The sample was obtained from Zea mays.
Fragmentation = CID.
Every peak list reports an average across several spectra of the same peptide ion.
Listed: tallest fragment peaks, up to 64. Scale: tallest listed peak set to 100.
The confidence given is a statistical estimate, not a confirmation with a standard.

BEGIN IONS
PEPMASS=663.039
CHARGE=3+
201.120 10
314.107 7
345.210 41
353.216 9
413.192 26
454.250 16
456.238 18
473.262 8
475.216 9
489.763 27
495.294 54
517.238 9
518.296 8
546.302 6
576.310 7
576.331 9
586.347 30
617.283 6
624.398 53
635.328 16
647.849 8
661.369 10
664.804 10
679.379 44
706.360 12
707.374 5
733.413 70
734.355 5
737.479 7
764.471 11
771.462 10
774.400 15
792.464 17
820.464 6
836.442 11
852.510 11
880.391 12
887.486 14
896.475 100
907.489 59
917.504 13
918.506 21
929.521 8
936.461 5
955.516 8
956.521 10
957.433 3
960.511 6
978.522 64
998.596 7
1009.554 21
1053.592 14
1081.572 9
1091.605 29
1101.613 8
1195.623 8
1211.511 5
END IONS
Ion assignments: 896.48: y7; 733.41: y6; 978.52: b9; 907.49: b8; 495.29: b4; 679.38: b6; 345.21: y3; 586.35: y5; 1091.61: b10; 489.76: b9++; 413.19: int. PSLD; 1009.55: y8; 456.24: y4-NH3; 792.46: b7; 454.25: b8++; 764.47: a7; 201.12: int. SL; 661.37: b6-H2O; 473.26: y4; 1195.62: y10; 546.30: b10++; 960.51: b9-H2O
Peptide matches:
1) RQPLPSLDAIYFIQPTK [99%]
Mods: none
Molecular formula: C93H147N23O25
Monoisotopic mass: 1986.0938 Da
Intensity explained: 65%
Residues the ladder does not order: R1-L4, P5-S6, P15-K17